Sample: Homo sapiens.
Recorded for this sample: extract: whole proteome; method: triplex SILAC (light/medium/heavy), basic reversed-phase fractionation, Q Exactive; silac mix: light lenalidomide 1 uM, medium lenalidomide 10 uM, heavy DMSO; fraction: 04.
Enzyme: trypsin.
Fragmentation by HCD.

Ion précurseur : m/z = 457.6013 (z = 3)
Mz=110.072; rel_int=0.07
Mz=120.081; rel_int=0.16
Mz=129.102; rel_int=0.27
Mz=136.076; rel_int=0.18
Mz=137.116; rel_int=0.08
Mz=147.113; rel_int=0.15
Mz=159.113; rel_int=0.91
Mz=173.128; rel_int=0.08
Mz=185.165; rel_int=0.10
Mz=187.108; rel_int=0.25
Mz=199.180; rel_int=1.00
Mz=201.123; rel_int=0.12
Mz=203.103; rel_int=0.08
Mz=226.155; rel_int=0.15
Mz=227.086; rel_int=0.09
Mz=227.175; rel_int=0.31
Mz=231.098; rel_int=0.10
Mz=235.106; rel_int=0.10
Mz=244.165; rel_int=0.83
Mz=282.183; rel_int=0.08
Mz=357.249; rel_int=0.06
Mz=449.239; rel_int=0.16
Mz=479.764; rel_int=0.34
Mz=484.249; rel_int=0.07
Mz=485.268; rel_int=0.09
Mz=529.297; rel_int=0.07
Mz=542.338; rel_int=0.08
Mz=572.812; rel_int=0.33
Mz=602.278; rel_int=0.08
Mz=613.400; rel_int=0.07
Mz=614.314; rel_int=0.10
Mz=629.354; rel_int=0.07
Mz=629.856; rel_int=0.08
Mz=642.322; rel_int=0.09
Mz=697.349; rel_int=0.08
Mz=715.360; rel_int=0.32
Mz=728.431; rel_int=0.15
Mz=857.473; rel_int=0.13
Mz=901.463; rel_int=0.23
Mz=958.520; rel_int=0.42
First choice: LLSVTEDQKIPK
How sure: 99%
Modified residues: none | Calculated mass: 1369.7817 Da | Matched intensity: 75% | Protein: Focadhesin (FOCAD, Q5VW36) | Order not fixed by the main ion series: Q8-K9
Labelled peaks: y(1) at 147.113, y(2) at 244.165, y(3) at 357.249, y(5) at 613.400, y(6) at 728.431, y(7) at 857.473, y(8) at 958.520, y(8)++ at 479.764, y(9)++ at 529.297, y(10)++ at 572.812, y(11)++ at 629.354, b(2) at 227.175, y(1)-H2O at 129.102, y(2)-H2O at 226.155, a(2) at 199.180, internal SV-CO at 159.113, internal LS-CO at 173.128, internal SV at 187.108, internal LS at 201.123, internal TE-CO at 203.103, internal TE at 231.098, internal DQKI at 485.268, y(11)++ isotope at 629.856